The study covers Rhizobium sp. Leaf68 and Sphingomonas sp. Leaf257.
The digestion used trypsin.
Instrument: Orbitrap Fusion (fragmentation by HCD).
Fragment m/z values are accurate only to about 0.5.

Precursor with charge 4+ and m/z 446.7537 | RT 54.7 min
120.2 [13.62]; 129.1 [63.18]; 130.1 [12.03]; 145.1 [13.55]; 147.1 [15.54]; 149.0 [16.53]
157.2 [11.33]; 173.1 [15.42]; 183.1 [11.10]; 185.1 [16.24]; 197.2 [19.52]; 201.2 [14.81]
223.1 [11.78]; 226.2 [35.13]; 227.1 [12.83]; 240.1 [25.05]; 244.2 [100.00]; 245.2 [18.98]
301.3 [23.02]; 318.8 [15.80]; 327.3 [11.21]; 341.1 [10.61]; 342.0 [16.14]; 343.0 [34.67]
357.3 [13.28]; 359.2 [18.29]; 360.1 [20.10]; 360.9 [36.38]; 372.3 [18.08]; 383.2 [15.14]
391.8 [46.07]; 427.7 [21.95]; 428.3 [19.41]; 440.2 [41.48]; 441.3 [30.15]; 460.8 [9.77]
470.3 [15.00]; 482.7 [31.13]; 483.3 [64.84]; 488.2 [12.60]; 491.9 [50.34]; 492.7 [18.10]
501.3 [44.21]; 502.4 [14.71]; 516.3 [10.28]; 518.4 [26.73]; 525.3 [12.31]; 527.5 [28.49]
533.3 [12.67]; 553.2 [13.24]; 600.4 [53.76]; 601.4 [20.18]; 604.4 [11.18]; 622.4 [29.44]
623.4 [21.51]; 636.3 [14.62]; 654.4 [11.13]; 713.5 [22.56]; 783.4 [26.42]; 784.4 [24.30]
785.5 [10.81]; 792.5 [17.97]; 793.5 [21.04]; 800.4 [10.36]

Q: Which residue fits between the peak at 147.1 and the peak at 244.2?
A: The spacing comes out at 97.1. That corresponds to proline (P), residue mass 97.1.

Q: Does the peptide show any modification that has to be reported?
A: None.

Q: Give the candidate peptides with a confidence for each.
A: QDGRLTEVTALVEKPK (99%)

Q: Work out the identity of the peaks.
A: 147.1 = y1, 244.2 = y2, 372.3 = y3, 501.3 = y4, 600.4 = y5, 713.5 = y6, 357.3 = y6^2, 800.4 = b7, 129.1 = y1-18, 226.2 = y2-18, 483.3 = y4-18, 440.2 = b4-17, 654.4 = b6-17, 783.4 = b7-17, 491.9 = b9-18^2, 502.4 = y4+i, 601.4 = y5+i

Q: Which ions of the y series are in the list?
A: y1, y2, y3, y4, y5 and y6.

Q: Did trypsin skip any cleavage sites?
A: 1 missed, following R4.

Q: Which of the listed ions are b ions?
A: b7.

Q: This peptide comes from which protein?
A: UTP--glucose-1-phosphate uridylyltransferase (galU, A0A147J8P4, Sphingomonas sanguinis), residues 177 to 192 (not unique: other genes encoding it, 1).